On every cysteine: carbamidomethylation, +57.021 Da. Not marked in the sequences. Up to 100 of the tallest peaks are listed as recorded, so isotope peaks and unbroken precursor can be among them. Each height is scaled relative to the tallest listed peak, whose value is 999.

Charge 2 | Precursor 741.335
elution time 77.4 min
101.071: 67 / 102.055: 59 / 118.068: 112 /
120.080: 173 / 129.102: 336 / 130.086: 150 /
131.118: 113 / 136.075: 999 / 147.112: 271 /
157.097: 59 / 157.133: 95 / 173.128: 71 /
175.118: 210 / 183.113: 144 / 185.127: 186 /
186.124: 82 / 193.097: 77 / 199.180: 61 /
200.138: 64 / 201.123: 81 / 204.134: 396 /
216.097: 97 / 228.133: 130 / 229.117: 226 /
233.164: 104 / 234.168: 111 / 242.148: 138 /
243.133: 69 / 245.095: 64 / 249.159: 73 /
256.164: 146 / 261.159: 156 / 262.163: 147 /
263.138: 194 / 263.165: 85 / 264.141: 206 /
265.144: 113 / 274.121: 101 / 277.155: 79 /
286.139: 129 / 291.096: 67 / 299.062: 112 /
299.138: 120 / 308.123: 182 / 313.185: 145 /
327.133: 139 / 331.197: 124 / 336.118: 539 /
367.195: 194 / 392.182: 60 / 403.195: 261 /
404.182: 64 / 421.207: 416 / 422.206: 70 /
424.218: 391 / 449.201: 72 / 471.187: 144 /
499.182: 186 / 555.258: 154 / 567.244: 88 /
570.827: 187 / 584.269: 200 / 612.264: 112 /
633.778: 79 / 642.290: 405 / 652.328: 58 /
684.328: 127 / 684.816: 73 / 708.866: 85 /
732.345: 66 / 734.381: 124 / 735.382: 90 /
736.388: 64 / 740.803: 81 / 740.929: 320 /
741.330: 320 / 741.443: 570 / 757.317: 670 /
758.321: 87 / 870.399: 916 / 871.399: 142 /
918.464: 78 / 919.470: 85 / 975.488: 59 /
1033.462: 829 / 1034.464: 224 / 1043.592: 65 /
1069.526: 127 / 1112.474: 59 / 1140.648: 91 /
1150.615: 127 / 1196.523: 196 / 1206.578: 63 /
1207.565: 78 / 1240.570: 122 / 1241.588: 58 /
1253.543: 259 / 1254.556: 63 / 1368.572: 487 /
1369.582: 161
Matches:
#1 LN(deam)GYYLDSMGYGK | confident
Modified residues: deamidation on N2; Formula: C67H96N14O22S; Monoisotopic mass: 1480.6544 Da; Explained intensity: 58%; Backbone bonds with an ion: 12 of 12; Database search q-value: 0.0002; Taxon: Marchantia polymorpha
Annotation: 136.08 imm Y | 870.40 y(8) | 1033.46 y(9) | 757.32 y(7) | 336.12 internal N(deam)GY | 1368.57 y(12) | 421.21 a(4) | 642.29 y(6) | 204.13 y(2) | 424.22 y(4) | 129.10 y(1)-H2O | 741.33 parent++ | 147.11 y(1) | 1253.54 y(11) | 229.12 b(2) | 1034.46 y(9) iso1 | 584.27 a(5) | 1196.52 y(10) | 367.20 y(3) | 499.18 internal N(deam)GYY | 1369.58 y(12) iso1 | 555.26 y(5) | 130.09 y(1)-NH3 | 871.40 y(8) iso1 | 327.13 internal YY | 286.14 b(3) | 299.14 internal YY-CO | 612.26 b(5) | 758.32 y(7) iso1 | 186.12 y(2)-H2O | 201.12 a(2) | 277.16 internal YL | 249.16 internal YL-CO | 449.20 b(4) | 422.21 a(4) iso1 | 1254.56 y(11) iso1 | 392.18 internal YLD

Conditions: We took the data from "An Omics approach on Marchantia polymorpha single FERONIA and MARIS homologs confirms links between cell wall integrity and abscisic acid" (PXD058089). This one is from Marchantia polymorpha. Recorded for this sample: run type: fraction series; material: thallus with rhizoids; pooled conditions: Tak-1, Tak-2, Mpfer-1, Mpmri-1; extract: strong cation exchange fractionation; fraction: SCX fraction 5. Peptides were produced with trypsin as the protease. Acquisition: HCD on Q Exactive Plus.